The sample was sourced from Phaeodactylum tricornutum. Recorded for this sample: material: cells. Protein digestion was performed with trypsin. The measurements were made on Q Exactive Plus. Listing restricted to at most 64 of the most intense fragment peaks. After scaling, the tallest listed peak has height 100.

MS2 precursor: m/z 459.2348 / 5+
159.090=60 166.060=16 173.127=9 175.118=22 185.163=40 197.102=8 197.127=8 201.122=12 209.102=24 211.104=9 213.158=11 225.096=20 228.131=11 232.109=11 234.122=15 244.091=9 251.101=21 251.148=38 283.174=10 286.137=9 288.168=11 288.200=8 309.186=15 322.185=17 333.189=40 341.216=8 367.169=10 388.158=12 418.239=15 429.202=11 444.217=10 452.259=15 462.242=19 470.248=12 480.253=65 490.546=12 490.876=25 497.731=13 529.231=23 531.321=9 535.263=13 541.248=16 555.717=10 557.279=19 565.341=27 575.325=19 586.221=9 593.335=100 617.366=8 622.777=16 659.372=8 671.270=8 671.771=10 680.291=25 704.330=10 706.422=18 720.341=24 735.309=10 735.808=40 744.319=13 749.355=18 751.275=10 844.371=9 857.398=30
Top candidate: IHATGLIVQDYSHHYSHWK
Confidence: 90%
Next best: n/a
Modified residues: none | Elemental formula: C106H150N30O28 | Theoretical neutral mass: 2291.1236 Da | Explained intensity: 71% | Cleavages seen: 15 of 18 | Measured neutral mass: 2291.138 Da
Peak assignments:
ion	m/z
y2 +WK	333.189
y3 +H	470.248
y4 +S	557.279
y5 +Y	720.341
y6 +H	857.398
y6++	429.202
y7++ +H	497.731
y8++ +S	541.248
y9++ +Y	622.777
y10++ +D	680.291
y11++ +Q	744.319
b2 +IH	251.148
b3 +A	322.185
b5 +TG	480.253
b6 +L	593.335
b7 +I	706.422
y10-NH3++	671.771
y11-H2O++	735.309
y11-NH3++	735.808
b5-H2O	462.242
b6-H2O	575.325
b6-H2O++	288.168
a5	452.259
a6	565.341
IV-CO internal	185.163
SH-CO internal	197.102
HA internal	209.102
IV internal	213.158
SH internal	225.096
VQ internal	228.131
QD internal	244.091
YS internal	251.101
IVQ internal	341.216
HATG internal	367.169
YSH internal	388.158
imm W	159.090